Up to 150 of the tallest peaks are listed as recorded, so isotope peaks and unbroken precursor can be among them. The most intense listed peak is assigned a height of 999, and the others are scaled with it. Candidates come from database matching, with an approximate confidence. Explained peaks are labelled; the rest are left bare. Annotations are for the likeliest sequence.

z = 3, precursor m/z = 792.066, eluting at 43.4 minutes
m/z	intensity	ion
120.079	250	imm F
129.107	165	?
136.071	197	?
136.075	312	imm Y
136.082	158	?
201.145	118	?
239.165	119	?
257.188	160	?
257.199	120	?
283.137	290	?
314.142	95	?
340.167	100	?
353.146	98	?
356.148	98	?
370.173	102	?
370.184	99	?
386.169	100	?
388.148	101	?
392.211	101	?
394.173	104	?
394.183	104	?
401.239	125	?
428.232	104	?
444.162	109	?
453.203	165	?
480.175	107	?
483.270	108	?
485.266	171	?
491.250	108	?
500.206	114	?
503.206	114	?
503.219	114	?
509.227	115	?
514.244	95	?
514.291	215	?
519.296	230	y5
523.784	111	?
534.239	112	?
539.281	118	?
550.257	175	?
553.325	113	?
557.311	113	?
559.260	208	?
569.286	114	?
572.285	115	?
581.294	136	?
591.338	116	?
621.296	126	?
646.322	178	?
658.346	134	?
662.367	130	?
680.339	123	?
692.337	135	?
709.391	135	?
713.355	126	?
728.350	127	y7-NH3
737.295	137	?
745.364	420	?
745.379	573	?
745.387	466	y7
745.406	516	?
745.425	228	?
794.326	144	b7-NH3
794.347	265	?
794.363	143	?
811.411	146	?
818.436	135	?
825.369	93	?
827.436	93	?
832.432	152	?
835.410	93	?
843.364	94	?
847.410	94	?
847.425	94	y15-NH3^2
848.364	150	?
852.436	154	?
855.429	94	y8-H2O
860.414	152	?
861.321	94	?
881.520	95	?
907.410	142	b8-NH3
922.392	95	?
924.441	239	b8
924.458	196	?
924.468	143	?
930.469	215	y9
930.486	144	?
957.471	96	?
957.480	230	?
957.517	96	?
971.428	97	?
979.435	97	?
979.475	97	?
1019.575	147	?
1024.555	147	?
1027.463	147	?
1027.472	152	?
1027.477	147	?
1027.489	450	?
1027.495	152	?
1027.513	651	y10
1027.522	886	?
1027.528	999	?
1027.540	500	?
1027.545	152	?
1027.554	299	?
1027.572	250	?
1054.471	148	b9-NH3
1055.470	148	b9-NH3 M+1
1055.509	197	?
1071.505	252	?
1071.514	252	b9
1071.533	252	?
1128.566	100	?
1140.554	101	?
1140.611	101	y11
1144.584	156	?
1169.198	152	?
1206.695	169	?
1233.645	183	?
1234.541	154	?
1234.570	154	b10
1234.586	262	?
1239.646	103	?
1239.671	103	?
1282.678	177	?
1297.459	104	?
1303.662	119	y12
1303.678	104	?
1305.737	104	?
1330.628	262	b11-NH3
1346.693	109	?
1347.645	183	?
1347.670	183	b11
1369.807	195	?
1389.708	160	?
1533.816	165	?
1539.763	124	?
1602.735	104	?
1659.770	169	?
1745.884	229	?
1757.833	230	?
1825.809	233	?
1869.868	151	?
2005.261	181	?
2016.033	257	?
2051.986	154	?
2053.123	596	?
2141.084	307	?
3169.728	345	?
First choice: NPPPEEFLFYLPGQPEGIRSS
P(correct): 0.90
Next best: none
PTMs: none | Elemental formula: C110H160N26O33 | Calculated mass: 2373.1641 Da | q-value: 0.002 | Source protein: CD166 antigen (ALCAM, Q13740) | Residues: 275-295 | Taxon: Homo sapiens | Precursor neutral mass: 2373.176 Da | Order taken from the database: N1-L8, G13-Q14, P15-E16, G17-S21

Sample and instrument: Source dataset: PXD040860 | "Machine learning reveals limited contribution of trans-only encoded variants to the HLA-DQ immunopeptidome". The biological material was derived from Homo sapiens. Recorded for this sample: run type: fraction series; strain: IHW09043; material: HLA-homozygous B lymphoblastoid cells; medium: RPMI with 15% fetal bovine serum and sodium pyruvate; extract: HLA-DQ-bound peptides (SPVL3 antibody affinity eluate); fraction: RP-HPLC fraction 26. Was there a digestion step? No, the peptides were measured without protease treatment. Instrument = TripleTOF 5600.